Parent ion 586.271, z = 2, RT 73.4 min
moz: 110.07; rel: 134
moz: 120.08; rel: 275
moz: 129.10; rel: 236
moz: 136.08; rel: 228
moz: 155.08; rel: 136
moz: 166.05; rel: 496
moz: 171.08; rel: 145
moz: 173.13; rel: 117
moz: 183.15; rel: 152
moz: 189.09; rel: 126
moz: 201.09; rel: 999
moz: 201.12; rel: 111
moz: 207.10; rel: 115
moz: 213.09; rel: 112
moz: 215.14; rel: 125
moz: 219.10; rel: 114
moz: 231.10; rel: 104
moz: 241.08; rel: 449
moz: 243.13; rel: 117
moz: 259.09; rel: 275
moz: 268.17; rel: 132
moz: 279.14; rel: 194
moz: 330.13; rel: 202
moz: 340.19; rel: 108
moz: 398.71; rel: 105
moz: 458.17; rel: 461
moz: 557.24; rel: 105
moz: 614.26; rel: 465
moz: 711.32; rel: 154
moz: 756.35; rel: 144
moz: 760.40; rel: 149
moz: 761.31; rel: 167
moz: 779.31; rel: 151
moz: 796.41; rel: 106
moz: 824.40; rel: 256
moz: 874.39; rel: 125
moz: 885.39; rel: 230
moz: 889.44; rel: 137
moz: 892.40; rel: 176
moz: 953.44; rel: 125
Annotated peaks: 219.10 -> y2 +EA; 458.17 -> b3 +FYM(+15.99); 557.24 -> b4 +V; 614.26 -> b5 +G; 711.32 -> b6 +P; 824.40 -> b7 +I; 953.44 -> b8 +E; 201.09 -> y2-H2O; 330.13 -> y3-H2O; 760.40 -> b7-CH4SO; 889.44 -> b8-CH4SO; 796.41 -> a7; 155.08 -> int GP; 215.14 -> int IE-CO; 231.10 -> int EE-CO; 241.08 -> int EE-H2O; 243.13 -> int IE; 259.09 -> int EE; 268.17 -> int GPI; 340.19 -> int PIE; 120.08 -> imm. F; 136.08 -> imm. Y
Top hit: FYM(+15.99)VGPIEEA, high
Monoisotopic mass: 1170.5267 Da | Intensity explained: 63% | From protein: ATP synthase F(1) complex subunit beta, mitochondrial (ATP5F1B, P06576) | Position in protein: 507-516 | Taxon: Homo sapiens | Measured neutral mass: 1170.527 Da

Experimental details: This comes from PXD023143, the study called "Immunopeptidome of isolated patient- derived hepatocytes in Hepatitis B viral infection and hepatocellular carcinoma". This sample is of Homo sapiens origin. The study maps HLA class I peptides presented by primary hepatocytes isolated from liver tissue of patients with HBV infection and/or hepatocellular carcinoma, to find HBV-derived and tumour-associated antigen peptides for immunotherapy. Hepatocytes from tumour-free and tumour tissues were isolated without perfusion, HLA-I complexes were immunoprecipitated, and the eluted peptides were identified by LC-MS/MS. Conditions of this sample: extract: HLA-I bound peptides (immunoprecipitation). The peptides under study were measured in the absence of a protease digestion step. Fragmentation: HCD; instrument: Orbitrap Fusion Lumos.